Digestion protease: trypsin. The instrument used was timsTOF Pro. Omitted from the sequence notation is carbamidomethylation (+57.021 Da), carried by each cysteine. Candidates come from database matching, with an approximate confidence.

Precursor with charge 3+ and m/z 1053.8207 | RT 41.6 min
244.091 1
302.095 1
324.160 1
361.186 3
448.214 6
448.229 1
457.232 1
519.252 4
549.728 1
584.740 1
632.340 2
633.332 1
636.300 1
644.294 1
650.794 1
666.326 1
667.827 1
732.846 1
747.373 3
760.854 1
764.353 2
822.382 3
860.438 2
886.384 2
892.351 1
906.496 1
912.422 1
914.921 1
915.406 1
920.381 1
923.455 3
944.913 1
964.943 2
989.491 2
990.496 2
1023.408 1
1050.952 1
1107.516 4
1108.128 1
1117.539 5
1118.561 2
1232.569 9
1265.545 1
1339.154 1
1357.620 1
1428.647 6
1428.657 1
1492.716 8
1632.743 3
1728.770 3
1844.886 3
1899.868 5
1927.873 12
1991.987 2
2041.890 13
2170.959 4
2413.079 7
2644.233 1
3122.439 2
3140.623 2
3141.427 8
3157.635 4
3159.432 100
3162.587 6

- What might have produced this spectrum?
  YLKDDAEM[Oxidation]DAFLVDEGVDGAELDLASGER
Certainty: high
Other possibilities: none close

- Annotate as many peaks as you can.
  244.091  DGA internal
361.186  y3
448.214  y4
457.232  LVDE internal
519.252  y5
584.740  b10 2+
632.340  y6
666.326  y13 2+
747.373  y7
764.353  b13 2+
860.438  y8
886.384  b15 2+
989.491  y9
990.496  y9 13C
1117.539  y11
1232.569  y12
1428.647  b12
1632.743  y16
1844.886  y18
1899.868  a17
1927.873  b17
1991.987  y19
2170.959  b20
2413.079  b22
3159.432  parent

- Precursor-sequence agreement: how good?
  From the calculated m/z, 1053.8152, an error of +5.2 ppm follows.

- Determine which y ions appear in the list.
  y3, y4, y5, y6, y7, y8, y9, y11, y12, y13, y16, y18 and y19.